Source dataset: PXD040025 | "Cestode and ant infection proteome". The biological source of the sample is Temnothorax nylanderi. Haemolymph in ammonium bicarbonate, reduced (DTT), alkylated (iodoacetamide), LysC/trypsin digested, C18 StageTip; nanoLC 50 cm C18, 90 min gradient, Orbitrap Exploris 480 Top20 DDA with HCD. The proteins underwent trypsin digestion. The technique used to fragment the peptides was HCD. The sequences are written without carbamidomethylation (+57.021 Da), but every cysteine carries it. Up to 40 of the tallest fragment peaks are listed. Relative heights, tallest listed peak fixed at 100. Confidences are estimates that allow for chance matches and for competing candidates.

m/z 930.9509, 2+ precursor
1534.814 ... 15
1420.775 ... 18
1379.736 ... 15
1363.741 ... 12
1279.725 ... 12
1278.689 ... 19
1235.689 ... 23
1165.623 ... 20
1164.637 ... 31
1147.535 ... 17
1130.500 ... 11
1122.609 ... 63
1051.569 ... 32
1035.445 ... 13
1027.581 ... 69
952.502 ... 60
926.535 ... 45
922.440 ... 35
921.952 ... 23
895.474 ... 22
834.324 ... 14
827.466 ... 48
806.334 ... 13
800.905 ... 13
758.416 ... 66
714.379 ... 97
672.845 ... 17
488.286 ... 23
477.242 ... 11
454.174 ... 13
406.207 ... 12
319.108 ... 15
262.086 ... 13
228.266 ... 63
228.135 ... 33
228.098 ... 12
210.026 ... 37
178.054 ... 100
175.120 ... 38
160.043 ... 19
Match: TCGYTNHTVLPEALER (prob. 0.99)
Modified residues: only the fixed ones
Molecular formula: C79H125N23O27S
Theoretical neutral mass: 1859.8836 Da
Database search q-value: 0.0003
Source protein: Alpha-1,4 glucan phosphorylase (LOC112461106, A0A6J1QHX1)
Location: 372-387
Annotated peaks:
175.12,y1
488.29,y4
714.38,y6
827.47,y7
926.54,y8
1027.58,y9
1164.64,y10
1278.69,y11
1379.74,y12
262.09,b2
319.11,b3
834.32,b7
1147.54,b10
1130.50,b10-NH3
806.33,a7
921.95,prec-H2O++
922.44,prec-NH3++
Probably mixed in: LNVNGGAIAVGHPLAASGSR, 2+, precursor 931.01. Ions: b2 228.14, y4 406.21, y5 477.24, y8 758.42, y9 895.47, y10 952.50, y11 1051.57, y12 1122.61, y13 1235.69, y16 1420.78, y17 1534.81